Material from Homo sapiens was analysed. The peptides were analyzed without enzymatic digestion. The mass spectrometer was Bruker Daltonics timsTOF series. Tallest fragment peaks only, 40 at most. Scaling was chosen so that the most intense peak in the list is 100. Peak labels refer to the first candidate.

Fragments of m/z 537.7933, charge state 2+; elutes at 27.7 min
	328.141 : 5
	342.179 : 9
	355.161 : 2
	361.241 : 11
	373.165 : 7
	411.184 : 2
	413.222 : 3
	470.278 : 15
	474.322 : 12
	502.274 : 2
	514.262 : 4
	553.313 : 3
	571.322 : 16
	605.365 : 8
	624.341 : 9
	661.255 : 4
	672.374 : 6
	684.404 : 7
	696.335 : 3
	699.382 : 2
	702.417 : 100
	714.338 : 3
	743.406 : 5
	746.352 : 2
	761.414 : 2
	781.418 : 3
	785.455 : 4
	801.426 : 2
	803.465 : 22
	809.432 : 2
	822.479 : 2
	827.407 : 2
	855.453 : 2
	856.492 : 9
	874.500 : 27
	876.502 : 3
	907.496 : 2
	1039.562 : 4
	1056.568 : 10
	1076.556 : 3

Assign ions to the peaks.
y3 = 361.241, y4 = 474.322, y5 = 605.365, y6 = 702.417, y7 = 803.465, y8 = 874.500, y9^2 = 502.274, b4 = 373.165, b7 = 714.338, y6-H2O = 684.404, y7-H2O = 785.455, y8-H2O = 856.492, b4-H2O = 355.161, b7-H2O = 696.335, int. PML = 342.179, int. PMLK = 470.278, int. PMLKT = 571.322

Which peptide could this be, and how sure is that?
AEATPMLKTL
Match probability: 0.99

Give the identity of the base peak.
m/z 702.417 is identified as y6, representing the last 6 residues (PMLKTL), charge 1+.